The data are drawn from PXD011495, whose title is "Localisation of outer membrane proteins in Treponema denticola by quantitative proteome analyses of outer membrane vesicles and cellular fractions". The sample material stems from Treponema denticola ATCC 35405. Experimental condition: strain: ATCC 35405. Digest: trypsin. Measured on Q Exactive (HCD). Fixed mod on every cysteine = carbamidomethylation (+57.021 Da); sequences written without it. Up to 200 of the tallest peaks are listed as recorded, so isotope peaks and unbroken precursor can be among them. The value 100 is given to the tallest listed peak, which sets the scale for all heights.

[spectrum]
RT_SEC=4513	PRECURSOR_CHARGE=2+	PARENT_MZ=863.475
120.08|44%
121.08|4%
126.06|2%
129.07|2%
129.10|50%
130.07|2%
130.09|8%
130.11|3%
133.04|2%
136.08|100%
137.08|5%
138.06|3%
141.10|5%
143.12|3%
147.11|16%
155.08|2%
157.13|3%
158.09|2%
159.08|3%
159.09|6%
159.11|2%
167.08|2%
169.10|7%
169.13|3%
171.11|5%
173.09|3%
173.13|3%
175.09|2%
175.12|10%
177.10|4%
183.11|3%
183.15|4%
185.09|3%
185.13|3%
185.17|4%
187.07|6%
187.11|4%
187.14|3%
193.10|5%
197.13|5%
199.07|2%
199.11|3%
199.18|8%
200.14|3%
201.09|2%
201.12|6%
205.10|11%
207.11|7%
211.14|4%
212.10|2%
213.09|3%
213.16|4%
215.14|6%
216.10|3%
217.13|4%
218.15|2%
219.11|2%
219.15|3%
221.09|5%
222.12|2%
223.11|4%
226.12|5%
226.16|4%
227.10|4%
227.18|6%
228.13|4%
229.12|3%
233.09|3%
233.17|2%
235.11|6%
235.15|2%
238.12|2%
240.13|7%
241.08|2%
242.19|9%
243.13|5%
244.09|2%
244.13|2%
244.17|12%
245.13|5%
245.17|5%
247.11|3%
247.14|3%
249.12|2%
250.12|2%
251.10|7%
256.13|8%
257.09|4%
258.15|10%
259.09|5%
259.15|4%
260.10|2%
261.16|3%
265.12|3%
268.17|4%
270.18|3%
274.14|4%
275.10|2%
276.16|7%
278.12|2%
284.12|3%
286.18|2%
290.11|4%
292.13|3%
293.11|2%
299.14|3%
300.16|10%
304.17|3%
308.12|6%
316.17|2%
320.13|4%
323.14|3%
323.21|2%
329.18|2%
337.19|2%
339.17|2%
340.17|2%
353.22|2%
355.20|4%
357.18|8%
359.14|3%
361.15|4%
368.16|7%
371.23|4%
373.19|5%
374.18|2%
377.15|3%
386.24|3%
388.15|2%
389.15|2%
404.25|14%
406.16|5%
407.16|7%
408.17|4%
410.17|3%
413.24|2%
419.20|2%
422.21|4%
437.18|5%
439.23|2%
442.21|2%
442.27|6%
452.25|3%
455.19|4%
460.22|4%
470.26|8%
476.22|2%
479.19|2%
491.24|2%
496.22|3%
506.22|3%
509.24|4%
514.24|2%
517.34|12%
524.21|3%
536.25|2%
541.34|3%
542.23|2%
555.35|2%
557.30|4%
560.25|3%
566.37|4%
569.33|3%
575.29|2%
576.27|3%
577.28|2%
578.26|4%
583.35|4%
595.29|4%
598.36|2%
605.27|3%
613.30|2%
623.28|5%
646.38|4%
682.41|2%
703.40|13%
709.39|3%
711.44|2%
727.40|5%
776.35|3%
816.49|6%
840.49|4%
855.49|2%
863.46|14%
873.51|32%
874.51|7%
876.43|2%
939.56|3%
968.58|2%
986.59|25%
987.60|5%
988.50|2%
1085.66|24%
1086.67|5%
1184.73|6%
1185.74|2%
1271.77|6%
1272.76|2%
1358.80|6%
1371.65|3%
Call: FGYSSVVLGLGELKEK
Confidence: secure, 99%
Molecular formula: C80H128N18O24
Cleavages seen: 14 of 15
Protein: Large ribosomal subunit protein uL3 (rplC, Q73PN1)
Position in protein: 43-58
Organism: Treponema denticola
Measured neutral mass: 1724.935 Da
Stretches of unproven order: F1-G2
Fragment annotation:
120.08: immonium F
121.08: immonium F iso1
129.10: y1-H2O
130.09: y1-NH3
130.11: y1-H2O iso1
136.08: immonium Y
137.08: immonium Y iso1
143.12: int. LG-CO
147.11: y1
159.08: int. GE-CO
159.11: int. SV-CO
169.10: int. SV-H2O
171.11: int. LG
177.10: a2
185.17: int. VL-CO
187.07: int. GE
187.11: int. SV
193.10: int. GY-CO
205.10: b2
213.16: int. VL
215.14: int. EL-CO
221.09: int. GY
223.11: int. YS-CO
228.13: int. GLG
233.09: int. YS-H2O
242.19: int. LK
243.13: int. EL
251.10: int. YS
258.15: y2-H2O
268.17: int. SVV-H2O
270.18: int. VLG
276.16: y2
286.18: int. SVV
290.11: int. GYS-H2O
300.16: int. LGE
308.12: int. GYS
340.17: a3
353.22: int. ELK-H2O
357.18: int. GLGE
368.16: b3
371.23: int. ELK
386.24: y3-H2O
404.25: y3
413.24: int. LGEL
437.18: b4-H2O
455.19: b4
517.34: y4
524.21: b5-H2O
542.23: b5
623.28: b6-H2O
646.38: y5
703.40: y6
816.49: y7
855.49: y8-H2O
873.51: y8
874.51: y8 iso1
968.58: y9-H2O
986.59: y9
987.60: y9 iso1
1085.66: y10
1086.67: y10 iso1
1184.73: y11
1185.74: y11 iso1
1271.77: y12
1272.76: y12 iso1
1358.80: y13